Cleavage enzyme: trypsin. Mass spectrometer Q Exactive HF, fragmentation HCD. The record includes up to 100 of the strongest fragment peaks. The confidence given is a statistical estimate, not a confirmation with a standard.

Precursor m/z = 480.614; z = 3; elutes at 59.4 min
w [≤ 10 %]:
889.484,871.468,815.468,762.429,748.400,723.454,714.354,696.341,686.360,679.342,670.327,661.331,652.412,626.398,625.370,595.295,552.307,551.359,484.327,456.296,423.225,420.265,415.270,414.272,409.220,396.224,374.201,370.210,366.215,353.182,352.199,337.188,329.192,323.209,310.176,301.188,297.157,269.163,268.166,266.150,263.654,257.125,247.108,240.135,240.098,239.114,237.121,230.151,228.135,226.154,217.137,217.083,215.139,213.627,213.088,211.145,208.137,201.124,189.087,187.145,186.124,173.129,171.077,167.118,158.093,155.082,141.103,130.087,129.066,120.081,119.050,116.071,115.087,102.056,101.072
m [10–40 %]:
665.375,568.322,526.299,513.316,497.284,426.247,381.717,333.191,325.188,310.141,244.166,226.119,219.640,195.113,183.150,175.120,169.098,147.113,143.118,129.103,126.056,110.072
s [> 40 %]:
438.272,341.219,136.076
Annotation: 102.056 [E immonium], 129.103 [y1-H2O], 130.087 [y1-NH3], 141.103 [a2], 147.113 [y1], 169.098 [b2], 219.640 [y4++], 226.154 [y2-H2O], 240.135 [b3], 244.166 [y2], 266.150 [internal APP], 323.209 [y3-H2O], 337.188 [b4], 341.219 [y3], 438.272 [y4], 551.359 [y5], 871.468 [b9-H2O], 889.484 [b9]
Possible sequences:
* PAAPPTKPEIPPPK (prob. 0.99)
Modifications: none
Elemental formula: C68H110N16O18
Monoisotopic mass: 1438.8184 Da
Intensity explained: 30%
Cleavages seen: 8 of 13
Neutral mass: 1438.820 Da
Residues the ladder does not order: P1-A2, P5-E9